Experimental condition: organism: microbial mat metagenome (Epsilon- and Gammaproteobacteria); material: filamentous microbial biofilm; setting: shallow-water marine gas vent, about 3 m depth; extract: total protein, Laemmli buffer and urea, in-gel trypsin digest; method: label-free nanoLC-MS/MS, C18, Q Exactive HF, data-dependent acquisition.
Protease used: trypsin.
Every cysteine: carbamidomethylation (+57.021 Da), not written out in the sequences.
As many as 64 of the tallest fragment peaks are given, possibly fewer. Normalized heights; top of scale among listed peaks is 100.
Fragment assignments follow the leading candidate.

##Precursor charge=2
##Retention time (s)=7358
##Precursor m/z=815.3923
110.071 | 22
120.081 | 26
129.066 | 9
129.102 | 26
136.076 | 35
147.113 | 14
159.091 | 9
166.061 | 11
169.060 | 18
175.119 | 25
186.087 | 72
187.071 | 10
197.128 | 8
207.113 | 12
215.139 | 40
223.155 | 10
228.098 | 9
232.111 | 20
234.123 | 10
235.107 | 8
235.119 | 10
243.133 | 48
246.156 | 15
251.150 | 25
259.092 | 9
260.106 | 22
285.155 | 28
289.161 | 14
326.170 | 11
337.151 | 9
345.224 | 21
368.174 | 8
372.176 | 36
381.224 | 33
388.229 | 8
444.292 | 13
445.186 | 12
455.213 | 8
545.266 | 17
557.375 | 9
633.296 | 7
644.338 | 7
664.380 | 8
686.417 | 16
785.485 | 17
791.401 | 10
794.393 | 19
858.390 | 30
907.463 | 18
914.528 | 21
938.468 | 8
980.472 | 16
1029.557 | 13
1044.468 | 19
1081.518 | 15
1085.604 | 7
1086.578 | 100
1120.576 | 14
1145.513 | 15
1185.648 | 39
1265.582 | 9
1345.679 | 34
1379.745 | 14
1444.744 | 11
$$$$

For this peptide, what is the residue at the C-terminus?
K, that is, lysine.

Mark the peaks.
y1 +K (147.113); y3 +PH (381.224); y7 (858.390); y8 +W (1044.468); y9 +T (1145.513); b2 +LE (243.133); b3 +E (372.176); y1-H2O (129.102); y7-CH4SO (794.393); y8-CH4SO (980.472); y9-CH4SO (1081.518); a2 (215.139); immonium H (110.071); immonium W (159.091)

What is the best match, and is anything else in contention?
LEELTWGSWM[+15.9949]PHK
How sure: 0.99

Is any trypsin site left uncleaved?
No.

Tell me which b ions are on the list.
b2 and b3.

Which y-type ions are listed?
y1, y3, y7, y8 and y9.

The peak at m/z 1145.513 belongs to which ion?
m/z 1145.513 is labelled y9, which refers to the last 9 residues (TWGSWMPHK), charge 1+.